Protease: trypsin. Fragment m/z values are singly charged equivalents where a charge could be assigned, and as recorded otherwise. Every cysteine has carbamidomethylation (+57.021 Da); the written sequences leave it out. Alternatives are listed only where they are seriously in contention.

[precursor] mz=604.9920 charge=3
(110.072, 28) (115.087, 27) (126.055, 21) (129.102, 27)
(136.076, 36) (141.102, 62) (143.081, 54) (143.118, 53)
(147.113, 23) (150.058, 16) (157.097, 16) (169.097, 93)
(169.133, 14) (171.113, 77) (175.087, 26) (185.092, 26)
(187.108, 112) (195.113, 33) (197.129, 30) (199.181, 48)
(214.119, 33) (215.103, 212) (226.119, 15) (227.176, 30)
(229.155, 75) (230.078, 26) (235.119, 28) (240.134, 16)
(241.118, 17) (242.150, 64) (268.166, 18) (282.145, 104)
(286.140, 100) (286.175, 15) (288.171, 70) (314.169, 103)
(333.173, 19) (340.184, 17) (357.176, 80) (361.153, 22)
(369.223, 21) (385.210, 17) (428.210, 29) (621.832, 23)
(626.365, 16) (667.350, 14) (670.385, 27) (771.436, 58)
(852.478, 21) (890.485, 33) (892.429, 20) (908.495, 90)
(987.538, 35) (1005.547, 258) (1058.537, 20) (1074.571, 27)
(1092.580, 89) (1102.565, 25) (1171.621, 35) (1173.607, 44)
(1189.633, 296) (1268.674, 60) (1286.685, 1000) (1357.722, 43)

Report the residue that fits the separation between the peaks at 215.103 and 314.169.
A gap of 99.066 fits valine (V), residue mass 99.068.

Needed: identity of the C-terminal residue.
Leucine or isoleucine, L/I.

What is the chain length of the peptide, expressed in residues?
Length: 18 residues.

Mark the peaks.
110.072 Imm-H | 115.087 AA-CO internal | 141.102 AP-CO internal | 143.081 AA internal | 143.118 VA-CO internal | 157.097 PS-CO internal | 169.097 AP internal | 171.113 VA internal | 185.092 PS internal | 187.108 a2 | 195.113 PP internal | 214.119 AAA internal | 215.103 b2 | 229.155 y2 | 235.119 PH internal | 240.134 AAP internal | 242.150 VAA internal | 282.145 PPS internal | 286.140 DVA internal | 286.175 a3 | 314.169 b3 | 357.176 DVAA internal | 385.210 b4 | 670.385 y6 | 771.436 y7 | 890.485 y8-H2O | 908.495 y8 | 987.538 y9-H2O | 1005.547 y9 | 1074.571 y10-H2O | 1092.580 y10 | 1171.621 y11-H2O | 1189.633 y11 | 1268.674 y12-H2O | 1286.685 y12 | 1357.722 y13

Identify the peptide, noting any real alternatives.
{"VDVAAAPPSPHTSRPTPL": "99%"}

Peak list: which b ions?
b2, b3 and b4.

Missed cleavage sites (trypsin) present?
Missed sites: 0.

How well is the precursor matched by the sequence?
The error is +0.6 ppm relative to the theoretical m/z of 604.9916.